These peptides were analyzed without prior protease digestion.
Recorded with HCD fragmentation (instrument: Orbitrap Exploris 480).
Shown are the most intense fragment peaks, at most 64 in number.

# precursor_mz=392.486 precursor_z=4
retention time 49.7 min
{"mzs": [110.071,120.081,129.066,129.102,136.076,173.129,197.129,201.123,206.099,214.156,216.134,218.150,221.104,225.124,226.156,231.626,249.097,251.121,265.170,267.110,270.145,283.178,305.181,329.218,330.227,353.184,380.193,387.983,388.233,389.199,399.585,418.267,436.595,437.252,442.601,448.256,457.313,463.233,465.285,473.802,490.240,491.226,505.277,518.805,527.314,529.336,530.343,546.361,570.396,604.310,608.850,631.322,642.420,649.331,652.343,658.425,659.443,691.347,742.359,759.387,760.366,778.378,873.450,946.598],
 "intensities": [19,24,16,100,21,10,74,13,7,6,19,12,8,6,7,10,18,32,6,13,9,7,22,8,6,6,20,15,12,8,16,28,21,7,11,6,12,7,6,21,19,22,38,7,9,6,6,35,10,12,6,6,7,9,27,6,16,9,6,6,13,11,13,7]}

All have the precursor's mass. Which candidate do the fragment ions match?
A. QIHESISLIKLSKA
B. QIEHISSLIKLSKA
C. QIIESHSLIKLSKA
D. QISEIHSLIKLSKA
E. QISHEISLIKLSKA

Answer: B
Totals of matched b and y ions: 8 for A, 11 for B, 7 for C, 7 for D and 7 for E.

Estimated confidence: 99%
Identified fragments: 110.071 imm. H, 201.123 y2-NH3, 214.156 a2, 218.150 y2, 225.124 b2-NH3, 265.170 y5-NH3²⁺, 305.181 y3, 329.218 KLS internal, 330.227 y6²⁺, 353.184 b3-H2O, 380.193 IEH internal, 387.983 precursor-H2O⁴⁺, 388.233 precursor-NH3⁴⁺, 389.199 b7-H2O²⁺, 399.585 y11³⁺, 418.267 y4, 442.601 y12³⁺, 457.313 KLSK internal, 465.285 y9-NH3²⁺, 473.802 y9²⁺, 490.240 b4-H2O, 491.226 b4-NH3, 529.336 y5-NH3, 530.343 y10²⁺, 546.361 y5, 604.310 b5-NH3, 642.420 y6-NH3, 659.443 y6, 691.347 b6-NH3, 778.378 b7-NH3, 946.598 y9